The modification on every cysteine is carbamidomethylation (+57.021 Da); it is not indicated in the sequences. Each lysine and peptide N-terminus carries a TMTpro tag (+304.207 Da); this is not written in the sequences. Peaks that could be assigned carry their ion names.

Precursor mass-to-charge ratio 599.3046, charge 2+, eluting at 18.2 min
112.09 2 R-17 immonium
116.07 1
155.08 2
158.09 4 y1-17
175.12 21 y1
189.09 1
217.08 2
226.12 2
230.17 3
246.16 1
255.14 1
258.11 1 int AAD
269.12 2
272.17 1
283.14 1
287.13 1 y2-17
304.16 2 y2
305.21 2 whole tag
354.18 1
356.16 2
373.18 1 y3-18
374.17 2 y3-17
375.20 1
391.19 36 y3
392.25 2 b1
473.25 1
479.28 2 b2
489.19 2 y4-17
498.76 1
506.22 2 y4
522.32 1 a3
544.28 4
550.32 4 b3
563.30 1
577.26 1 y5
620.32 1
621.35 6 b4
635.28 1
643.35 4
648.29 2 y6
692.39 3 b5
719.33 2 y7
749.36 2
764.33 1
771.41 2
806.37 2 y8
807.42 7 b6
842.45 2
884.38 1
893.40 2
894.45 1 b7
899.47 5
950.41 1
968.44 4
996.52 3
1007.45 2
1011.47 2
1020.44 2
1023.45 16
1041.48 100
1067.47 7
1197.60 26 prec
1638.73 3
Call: SSAAADSER - 0.99
Chemical formula: C41[13C]7H81N13[15N]2O20 | Bond coverage: 8 of 8 | Observed mass: 1196.595 Da

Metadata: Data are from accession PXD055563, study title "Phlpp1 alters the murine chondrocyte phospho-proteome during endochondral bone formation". Biological source: Mus musculus. Sample details: material: chondrocytes; extract: total protein (unenriched); fraction: 09. The digesting enzyme was trypsin. The experiment used Orbitrap Fusion Lumos as its mass spectrometer.